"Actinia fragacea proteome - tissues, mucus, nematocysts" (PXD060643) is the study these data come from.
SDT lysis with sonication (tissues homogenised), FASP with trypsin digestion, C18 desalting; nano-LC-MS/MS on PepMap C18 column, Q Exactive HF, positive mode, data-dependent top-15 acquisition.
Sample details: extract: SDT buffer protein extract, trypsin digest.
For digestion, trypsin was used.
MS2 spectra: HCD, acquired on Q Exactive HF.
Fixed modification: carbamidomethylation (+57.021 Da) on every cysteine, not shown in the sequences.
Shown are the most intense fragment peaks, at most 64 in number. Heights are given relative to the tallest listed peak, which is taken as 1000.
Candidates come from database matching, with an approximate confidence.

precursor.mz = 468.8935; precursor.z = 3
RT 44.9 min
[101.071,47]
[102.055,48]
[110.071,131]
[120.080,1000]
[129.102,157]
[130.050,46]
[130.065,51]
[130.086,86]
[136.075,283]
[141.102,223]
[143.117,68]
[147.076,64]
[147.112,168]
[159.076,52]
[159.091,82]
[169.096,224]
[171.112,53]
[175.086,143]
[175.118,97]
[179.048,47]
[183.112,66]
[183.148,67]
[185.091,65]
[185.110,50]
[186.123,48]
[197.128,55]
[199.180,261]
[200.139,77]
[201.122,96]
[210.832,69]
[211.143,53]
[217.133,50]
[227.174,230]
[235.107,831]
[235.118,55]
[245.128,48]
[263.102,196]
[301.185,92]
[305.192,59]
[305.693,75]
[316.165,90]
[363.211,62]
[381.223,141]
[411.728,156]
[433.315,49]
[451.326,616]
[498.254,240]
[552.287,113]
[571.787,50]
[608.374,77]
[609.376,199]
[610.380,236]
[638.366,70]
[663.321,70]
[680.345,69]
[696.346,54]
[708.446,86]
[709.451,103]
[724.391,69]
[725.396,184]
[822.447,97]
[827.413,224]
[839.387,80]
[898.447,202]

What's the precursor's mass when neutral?
The calculation (m/z − 1.00728) × 3 returns 1403.659 Da.

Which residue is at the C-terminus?
K (lysine).

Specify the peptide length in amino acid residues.
12 residues.

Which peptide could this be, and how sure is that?
DFFPAFQGNPHK
Certainty: 99%

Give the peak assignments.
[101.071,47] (immonium Q)
[102.055,48] (unknown)
[110.071,131] (immonium H)
[120.080,1000] (immonium F)
[129.102,157] (y1-H2O)
[130.050,46] (unknown)
[130.065,51] (unknown)
[130.086,86] (y1-NH3)
[136.075,283] (unknown)
[141.102,223] (unknown)
[143.117,68] (unknown)
[147.076,64] (unknown)
[147.112,168] (y1)
[159.076,52] (unknown)
[159.091,82] (unknown)
[169.096,224] (unknown)
[171.112,53] (unknown)
[175.086,143] (unknown)
[175.118,97] (unknown)
[179.048,47] (unknown)
[183.112,66] (unknown)
[183.148,67] (unknown)
[185.091,65] (unknown)
[185.110,50] (unknown)
[186.123,48] (unknown)
[197.128,55] (unknown)
[199.180,261] (unknown)
[200.139,77] (unknown)
[201.122,96] (unknown)
[210.832,69] (unknown)
[211.143,53] (unknown)
[217.133,50] (unknown)
[227.174,230] (unknown)
[235.107,831] (a2)
[235.118,55] (unknown)
[245.128,48] (unknown)
[263.102,196] (b2)
[301.185,92] (unknown)
[305.192,59] (unknown)
[305.693,75] (unknown)
[316.165,90] (internal-FPA)
[363.211,62] (y3-H2O)
[381.223,141] (y3)
[411.728,156] (unknown)
[433.315,49] (unknown)
[451.326,616] (unknown)
[498.254,240] (y9++)
[552.287,113] (y5)
[571.787,50] (y10++)
[608.374,77] (unknown)
[609.376,199] (unknown)
[610.380,236] (unknown)
[638.366,70] (unknown)
[663.321,70] (y6-NH3)
[680.345,69] (y6)
[696.346,54] (unknown)
[708.446,86] (unknown)
[709.451,103] (unknown)
[724.391,69] (unknown)
[725.396,184] (unknown)
[822.447,97] (unknown)
[827.413,224] (y7)
[839.387,80] (unknown)
[898.447,202] (y8)